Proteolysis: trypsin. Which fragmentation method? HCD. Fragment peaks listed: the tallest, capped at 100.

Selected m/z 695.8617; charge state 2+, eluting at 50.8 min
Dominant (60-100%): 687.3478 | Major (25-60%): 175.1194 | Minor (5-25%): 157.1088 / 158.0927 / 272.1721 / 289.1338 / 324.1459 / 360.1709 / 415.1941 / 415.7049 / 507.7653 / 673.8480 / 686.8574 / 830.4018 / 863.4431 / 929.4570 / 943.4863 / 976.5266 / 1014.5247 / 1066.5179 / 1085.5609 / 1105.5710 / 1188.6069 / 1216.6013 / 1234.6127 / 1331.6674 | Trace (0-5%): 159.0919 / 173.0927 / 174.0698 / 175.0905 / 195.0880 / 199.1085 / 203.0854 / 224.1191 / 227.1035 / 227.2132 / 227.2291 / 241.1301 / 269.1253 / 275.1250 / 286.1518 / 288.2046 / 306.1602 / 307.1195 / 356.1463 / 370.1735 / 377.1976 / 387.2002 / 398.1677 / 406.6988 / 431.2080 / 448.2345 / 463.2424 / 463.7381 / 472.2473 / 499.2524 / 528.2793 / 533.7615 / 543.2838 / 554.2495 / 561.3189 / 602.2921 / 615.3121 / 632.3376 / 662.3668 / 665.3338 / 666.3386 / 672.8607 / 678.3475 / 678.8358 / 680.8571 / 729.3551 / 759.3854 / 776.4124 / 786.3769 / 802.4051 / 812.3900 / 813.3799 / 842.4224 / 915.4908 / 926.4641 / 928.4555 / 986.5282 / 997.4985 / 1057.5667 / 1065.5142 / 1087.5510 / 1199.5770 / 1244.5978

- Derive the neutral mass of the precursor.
  By the relation M = (m/z − 1.00728) × 2, M is 1389.709 Da.

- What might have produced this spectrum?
  REELSNTLAAMR
P(correct): 99%
Lower-ranked matches: nothing close

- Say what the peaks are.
  175.1194 [y1] | 306.1602 [y2] | 377.1976 [y3] | 448.2345 [y4] | 561.3189 [y5] | 662.3668 [y6] | 776.4124 [y7] | 863.4431 [y8] | 976.5266 [y9] | 1105.5710 [y10] | 1234.6127 [y11] | 286.1518 [b2] | 415.1941 [b3] | 528.2793 [b4] | 615.3121 [b5] | 729.3551 [b6] | 830.4018 [b7] | 415.7049 [b7^2] | 943.4863 [b8] | 472.2473 [b8^2] | 1014.5247 [b9] | 507.7653 [b9^2] | 1085.5609 [b10] | 543.2838 [b10^2] | 1216.6013 [b11] | 157.1088 [y1-H2O] | 158.0927 [y1-NH3] | 289.1338 [y2-NH3] | 360.1709 [y3-NH3] | 431.2080 [y4-NH3] | 759.3854 [y7-NH3] | 1087.5510 [y10-H2O] | 269.1253 [b2-NH3] | 398.1677 [b3-NH3] | 812.3900 [b7-H2O] | 813.3799 [b7-NH3] | 406.6988 [b7-H2O^2] | 926.4641 [b8-NH3] | 463.2424 [b8-H2O^2] | 463.7381 [b8-NH3^2] | 997.4985 [b9-NH3] | 499.2524 [b9-NH3^2] | 1199.5770 [b11-NH3] | 387.2002 [a3] | 802.4051 [a7] | 915.4908 [a8] | 986.5282 [a9] | 1057.5667 [a10] | 1188.6069 [a11] | 686.8574 [p-H2O^2] | 687.3478 [p-NH3^2] | 175.0905 [AM-CO internal] | 203.0854 [AM internal]

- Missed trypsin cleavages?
  Count: 1. Location: after R1.

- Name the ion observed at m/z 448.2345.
  The identity of the m/z 448.2345 peak is y4: the last 4 residues (AAMR), charge 1+.

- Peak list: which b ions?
  b2, b3, b4, b5, b6, b7, b8, b9, b10 and b11.

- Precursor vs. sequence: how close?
  Theoretical m/z 695.8590; mass error +3.9 ppm.